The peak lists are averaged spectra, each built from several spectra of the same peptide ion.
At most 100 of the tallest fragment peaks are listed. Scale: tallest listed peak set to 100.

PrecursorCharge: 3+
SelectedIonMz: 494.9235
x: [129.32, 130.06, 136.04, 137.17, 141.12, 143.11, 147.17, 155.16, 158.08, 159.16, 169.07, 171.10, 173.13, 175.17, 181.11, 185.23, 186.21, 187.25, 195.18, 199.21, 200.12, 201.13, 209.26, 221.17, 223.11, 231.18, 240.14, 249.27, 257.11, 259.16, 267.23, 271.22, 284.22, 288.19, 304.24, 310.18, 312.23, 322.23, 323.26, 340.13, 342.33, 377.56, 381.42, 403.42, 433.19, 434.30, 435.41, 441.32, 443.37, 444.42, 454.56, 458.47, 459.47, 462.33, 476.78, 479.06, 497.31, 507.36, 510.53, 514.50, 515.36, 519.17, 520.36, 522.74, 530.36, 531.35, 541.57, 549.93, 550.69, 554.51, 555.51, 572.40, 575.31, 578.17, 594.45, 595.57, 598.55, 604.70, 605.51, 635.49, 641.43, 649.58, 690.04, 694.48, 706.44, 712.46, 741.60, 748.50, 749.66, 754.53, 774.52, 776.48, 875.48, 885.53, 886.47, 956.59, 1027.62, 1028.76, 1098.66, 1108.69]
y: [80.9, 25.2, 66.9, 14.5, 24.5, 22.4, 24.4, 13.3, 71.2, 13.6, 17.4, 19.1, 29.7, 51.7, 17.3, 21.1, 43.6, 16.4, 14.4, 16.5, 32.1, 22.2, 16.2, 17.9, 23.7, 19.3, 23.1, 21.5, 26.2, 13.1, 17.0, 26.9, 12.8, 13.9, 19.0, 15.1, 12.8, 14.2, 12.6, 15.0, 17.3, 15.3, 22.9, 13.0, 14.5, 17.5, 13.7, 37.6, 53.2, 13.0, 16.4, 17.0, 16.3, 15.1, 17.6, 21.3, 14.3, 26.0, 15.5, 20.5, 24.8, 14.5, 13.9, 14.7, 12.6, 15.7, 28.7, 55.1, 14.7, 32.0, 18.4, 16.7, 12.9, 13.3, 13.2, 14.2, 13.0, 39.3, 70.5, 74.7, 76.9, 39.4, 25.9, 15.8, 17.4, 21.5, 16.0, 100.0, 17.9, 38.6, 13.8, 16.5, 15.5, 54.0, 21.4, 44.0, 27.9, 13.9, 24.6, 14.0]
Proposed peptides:
- NAAQAAAHIQNAFR	0.99
Modified residues: none
Calculated mass: 1481.7488 Da
Fragment ions:
- a2, 158.08
- y1, 175.17
- b2, 186.21
- b3-NH3, 240.14
- b3, 257.11
- y2-H2O, 304.24
- y2, 322.23
- y7(2+), 443.37
- y8(2+), 479.06
- y4, 507.36
- y9(2+), 514.50
- y10(2+), 549.93
- y5, 635.49
- y12(2+), 649.58
- y6, 748.50
- y6 13C, 749.66
- y7, 885.53
- y7 13C, 886.47
- y8, 956.59
- y9, 1027.62
- y9 13C, 1028.76
- y10, 1098.66

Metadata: The biological material was derived from Zea mays. Tandem mass spectra were obtained by HCD. Expect fragment mass errors of up to 0.5 m/z.